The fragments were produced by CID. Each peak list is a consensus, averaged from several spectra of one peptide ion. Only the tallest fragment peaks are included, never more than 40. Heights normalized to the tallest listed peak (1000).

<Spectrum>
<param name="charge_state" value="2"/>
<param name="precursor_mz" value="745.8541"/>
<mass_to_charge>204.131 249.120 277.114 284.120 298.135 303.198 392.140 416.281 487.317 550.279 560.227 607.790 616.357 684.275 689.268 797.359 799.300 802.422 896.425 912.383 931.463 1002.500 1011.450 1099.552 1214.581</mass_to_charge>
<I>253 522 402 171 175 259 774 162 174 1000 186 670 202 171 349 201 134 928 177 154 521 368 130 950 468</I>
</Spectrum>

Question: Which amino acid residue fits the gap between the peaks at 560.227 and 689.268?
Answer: The gap equals 129.041 and corresponds to glutamate (E), which has a residue mass of 129.043.

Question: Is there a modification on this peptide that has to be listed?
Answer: None.

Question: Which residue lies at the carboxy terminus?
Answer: The residue is lysine (K).

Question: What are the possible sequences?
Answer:
  FEDPAEGEEALVGK 0.99

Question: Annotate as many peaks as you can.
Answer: 550.28 is y11 2+, 1099.55 is y11, 802.42 is y8, 392.14 is b3, 607.79 is y12 2+, 249.12 is a2, 931.46 is y9, 1214.58 is y12, 277.11 is b2, 1002.50 is y10, 689.27 is b6, 303.20 is y3, 204.13 is y2, 616.36 is y6, 560.23 is b5, 298.14 is int PAE, 487.32 is y5, 284.12 is int DPA, 416.28 is y4